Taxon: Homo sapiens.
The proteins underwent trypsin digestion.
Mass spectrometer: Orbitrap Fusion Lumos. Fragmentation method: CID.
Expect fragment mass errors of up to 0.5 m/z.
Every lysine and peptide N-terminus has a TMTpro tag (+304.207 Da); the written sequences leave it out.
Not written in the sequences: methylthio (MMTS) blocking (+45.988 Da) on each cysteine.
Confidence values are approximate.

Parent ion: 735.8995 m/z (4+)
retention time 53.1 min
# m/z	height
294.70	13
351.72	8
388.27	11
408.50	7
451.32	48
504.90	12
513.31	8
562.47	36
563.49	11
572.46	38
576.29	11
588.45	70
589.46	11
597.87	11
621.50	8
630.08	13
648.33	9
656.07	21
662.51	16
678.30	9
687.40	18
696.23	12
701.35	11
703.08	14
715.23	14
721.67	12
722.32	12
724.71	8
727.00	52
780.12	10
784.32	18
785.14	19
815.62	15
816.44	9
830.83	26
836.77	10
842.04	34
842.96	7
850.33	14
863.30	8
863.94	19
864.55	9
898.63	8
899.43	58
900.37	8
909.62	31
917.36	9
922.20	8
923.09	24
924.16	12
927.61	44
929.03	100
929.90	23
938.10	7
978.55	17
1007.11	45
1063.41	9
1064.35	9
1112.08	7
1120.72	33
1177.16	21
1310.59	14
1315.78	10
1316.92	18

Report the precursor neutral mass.
M = (m/z − 1.00728) × 4 = 2939.569 Da.

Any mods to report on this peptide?
No modifications to list.

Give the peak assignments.
451.32: y1 +K, 588.45: y2 +H, 701.35: y3 +L, 351.72: y3^2+, 815.62: y4 +N, 408.50: y4^2+, 572.46: y8^2+, 630.08: y9^2+ +D, 687.40: y10^2+ +D, 909.62: y14^2+, 576.29: b3 +SAI, 504.90: b4^2+ +K, 562.47: b5^2+ +D, 597.87: b6^2+ +A, 662.51: b7^2+ +E, 727.00: b8^2+ +E, 842.04: b10^2+ +DD, 899.43: b11^2+ +D, 978.55: b13^2+ +TG, 1007.11: b14^2+ +G, 1120.72: b16^2+ +IN, 1177.16: b17^2+ +L, 589.46: y2 M+1, 816.44: y4 M+1

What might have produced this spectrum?
SAIKDAEEDDDTGGINLHK
Probability: 99%
Other candidates: none in contention